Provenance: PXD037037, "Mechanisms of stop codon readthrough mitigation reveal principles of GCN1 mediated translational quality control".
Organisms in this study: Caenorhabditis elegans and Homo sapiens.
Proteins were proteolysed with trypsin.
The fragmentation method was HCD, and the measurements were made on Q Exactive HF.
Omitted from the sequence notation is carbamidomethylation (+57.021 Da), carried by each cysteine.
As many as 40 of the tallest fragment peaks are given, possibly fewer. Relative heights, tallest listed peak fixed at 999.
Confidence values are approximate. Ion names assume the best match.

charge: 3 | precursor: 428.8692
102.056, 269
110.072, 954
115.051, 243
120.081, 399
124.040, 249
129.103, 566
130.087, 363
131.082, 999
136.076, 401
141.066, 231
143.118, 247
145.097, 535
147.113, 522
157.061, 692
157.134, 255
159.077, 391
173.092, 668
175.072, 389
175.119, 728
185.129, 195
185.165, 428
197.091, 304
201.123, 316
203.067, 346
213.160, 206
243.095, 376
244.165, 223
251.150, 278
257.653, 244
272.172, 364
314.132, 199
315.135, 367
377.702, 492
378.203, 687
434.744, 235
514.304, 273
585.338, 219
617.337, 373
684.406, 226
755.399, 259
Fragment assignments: y1 147.113; b2 159.077; y1-H2O 129.103; y1-NH3 130.087; b2-H2O 141.066; a2 131.082; immonium E 102.056; immonium F 120.081
Top candidate: SAGM[Oxidation]DDELFRK
How sure: 60%
Not ruled out: something else, probability 40%